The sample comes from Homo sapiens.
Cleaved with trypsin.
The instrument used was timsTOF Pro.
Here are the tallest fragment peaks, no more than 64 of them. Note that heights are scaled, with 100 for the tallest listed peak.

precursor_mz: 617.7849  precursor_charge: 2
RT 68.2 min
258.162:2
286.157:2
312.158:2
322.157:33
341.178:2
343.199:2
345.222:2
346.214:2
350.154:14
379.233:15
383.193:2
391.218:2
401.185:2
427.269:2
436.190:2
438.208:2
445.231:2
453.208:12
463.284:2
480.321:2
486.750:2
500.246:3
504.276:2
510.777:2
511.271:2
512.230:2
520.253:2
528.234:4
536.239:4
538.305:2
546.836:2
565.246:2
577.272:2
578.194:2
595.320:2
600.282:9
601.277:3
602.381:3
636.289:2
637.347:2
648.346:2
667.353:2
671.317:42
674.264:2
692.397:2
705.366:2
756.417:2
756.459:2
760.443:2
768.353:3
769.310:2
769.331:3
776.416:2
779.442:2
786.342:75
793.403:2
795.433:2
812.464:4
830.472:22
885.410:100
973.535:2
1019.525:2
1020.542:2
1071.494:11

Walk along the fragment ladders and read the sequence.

Since the precursor at m/z 617.7849 has charge 2+, its neutral mass is 1233.555 Da.

y ladder, starting at 19.018 for water plus a proton, read from the C-terminus:
y(n) 453.208: +434.190 = a gap that this step does not resolve
y(n) 600.282: +147.074 = F
y(n) 671.317: +71.035 = A
y(n) 786.342: +115.025 = D
y(n) 885.410: +99.068 = V
y(n) 1071.494: +186.084 = W
Remainder from the last y ion to MH+: 163.07 = Y

That gives YWVDAF<434.190>; these steps do not settle the rest.

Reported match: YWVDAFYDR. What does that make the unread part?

- YDR: calculated 434.191, observed 434.190
Peptide mass: 1233.545 Da (calculated).

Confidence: 99%
Peak identities:
| m/z | ion |
|---|---|
| 258.16 | int. WV-CO |
| 286.16 | int. WV |
| 322.16 | a2 |
| 350.15 | b2 |
| 401.19 | int. WVD |
| 436.19 | y3-NH3 |
| 453.21 | y3 |
| 536.24 | y8^2+ |
| 600.28 | y4 |
| 671.32 | y5 |
| 769.31 | y6-NH3 |
| 786.34 | y6 |
| 885.41 | y7 |
| 1071.49 | y8 |